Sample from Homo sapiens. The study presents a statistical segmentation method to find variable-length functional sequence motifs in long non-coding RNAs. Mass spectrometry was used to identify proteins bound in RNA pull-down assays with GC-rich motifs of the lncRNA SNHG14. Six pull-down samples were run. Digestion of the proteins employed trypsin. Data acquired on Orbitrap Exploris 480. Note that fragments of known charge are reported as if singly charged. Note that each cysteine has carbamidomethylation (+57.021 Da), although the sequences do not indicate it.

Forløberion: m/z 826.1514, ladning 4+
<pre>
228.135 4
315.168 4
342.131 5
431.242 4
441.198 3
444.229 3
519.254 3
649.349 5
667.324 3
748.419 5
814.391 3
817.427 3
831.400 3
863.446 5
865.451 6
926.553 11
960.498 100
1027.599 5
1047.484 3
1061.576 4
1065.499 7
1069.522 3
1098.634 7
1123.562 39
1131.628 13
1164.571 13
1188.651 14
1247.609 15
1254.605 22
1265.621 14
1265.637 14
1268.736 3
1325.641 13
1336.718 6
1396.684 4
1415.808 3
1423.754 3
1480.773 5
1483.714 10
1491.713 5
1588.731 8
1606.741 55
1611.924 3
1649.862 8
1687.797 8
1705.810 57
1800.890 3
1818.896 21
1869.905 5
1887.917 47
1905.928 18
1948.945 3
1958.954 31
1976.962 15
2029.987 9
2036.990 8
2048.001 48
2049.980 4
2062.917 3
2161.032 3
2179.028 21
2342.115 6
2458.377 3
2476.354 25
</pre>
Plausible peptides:
1. ELVDRHGEEVTPEDVLSAAMYPDVFAHFK (0.99)
Formula: C148H221N37O47S
Calculated monoisotopic mass: 3300.5761 Da
Mass error: +0.1 ppm
Share of listed intensity explained: 79%
Bonds covered: 16 of 28
Observed mass: 3300.576 Da
Stretches of unproven order: E1-E9, P12-E13, F25-A26, H27-K29
Peak identities:
m/z 342.131: internal PED
m/z 431.242: y(3)
m/z 441.198: internal PEDV
m/z 649.349: y(5)
m/z 667.324: internal PDVFAH
m/z 748.419: y(6)
m/z 863.446: y(7)
m/z 960.498: y(8)
m/z 1047.484: b(9)-H2O
m/z 1065.499: b(9)
m/z 1069.522: y(19)(2+)
m/z 1123.562: y(9)
m/z 1164.571: b(10)
m/z 1247.609: b(11)-H2O
m/z 1254.605: y(10)
m/z 1265.621: b(11)
m/z 1325.641: y(11)
m/z 1396.684: y(12)
m/z 1483.714: y(13)
m/z 1491.713: b(13)
m/z 1588.731: b(14)-H2O
m/z 1606.741: b(14)
m/z 1687.797: b(15)-H2O
m/z 1705.810: b(15)
m/z 1800.890: b(16)-H2O
m/z 1818.896: b(16)
m/z 1887.917: b(17)-H2O
m/z 1905.928: b(17)
m/z 1958.954: b(18)-H2O
m/z 1976.962: b(18)
m/z 2029.987: b(19)-H2O
m/z 2036.990: y(18)
m/z 2048.001: b(19)
m/z 2161.032: b(20)-H2O
m/z 2179.028: b(20)
m/z 2342.115: b(21)